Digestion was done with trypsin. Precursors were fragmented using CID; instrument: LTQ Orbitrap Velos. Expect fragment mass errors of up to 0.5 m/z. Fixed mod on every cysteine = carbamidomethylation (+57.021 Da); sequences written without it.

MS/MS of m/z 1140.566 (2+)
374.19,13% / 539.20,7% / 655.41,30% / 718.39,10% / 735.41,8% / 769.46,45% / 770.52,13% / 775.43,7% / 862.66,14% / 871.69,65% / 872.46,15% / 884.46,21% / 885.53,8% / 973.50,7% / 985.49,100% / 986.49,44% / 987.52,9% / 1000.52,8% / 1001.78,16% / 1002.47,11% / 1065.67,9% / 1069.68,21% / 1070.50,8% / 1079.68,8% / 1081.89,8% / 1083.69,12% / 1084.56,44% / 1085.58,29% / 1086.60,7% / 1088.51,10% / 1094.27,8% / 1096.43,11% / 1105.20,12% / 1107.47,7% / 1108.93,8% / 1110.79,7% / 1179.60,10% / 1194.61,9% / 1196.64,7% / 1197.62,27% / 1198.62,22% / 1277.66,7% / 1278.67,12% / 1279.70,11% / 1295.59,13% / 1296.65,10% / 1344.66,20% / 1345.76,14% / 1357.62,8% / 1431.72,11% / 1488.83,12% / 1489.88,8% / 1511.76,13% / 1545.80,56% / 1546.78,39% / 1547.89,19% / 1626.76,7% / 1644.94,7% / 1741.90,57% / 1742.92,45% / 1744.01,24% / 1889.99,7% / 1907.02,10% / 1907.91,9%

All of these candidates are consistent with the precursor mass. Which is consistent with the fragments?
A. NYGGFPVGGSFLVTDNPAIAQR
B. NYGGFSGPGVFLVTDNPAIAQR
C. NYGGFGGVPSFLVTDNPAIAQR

Chosen: A (NYGGFPVGGSFLVTDNPAIAQR). Looking at matched b and y ions, we get 23 for A, 18 for B and 19 for C.

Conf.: secure
Fragment ions:
y3: 374.19
b5: 539.20
y6: 655.41
b7-NH3: 718.39
b7: 735.41
y7: 769.46
y7 M+1: 770.52
b8-NH3: 775.43
y17-H2O^2+: 862.66
y17^2+: 871.69
y8: 884.46
y8 M+1: 885.53
y19^2+: 973.50
y9: 985.49
y9 M+1: 986.49
y20^2+: 1002.47
y21^2+: 1083.69
y10: 1084.56
y10 M+1: 1085.58
y11-H2O or b12-NH3: 1179.60
b12: 1196.64
y11: 1197.62
y11 M+1: 1198.62
b13-H2O: 1277.66
b13-NH3: 1278.67
b13-NH3 M+1: 1279.70
b13: 1295.59
b13 M+1: 1296.65
y12: 1344.66
y12 M+1: 1345.76
y13: 1431.72
y14: 1488.83
y14 M+1: 1489.88
b15: 1511.76
y15: 1545.80
y15 M+1: 1546.78
y16-H2O: 1626.76
y16: 1644.94
y17: 1741.90
y17 M+1: 1742.92
b19-NH3: 1889.99
b19: 1907.02
b19 M+1: 1907.91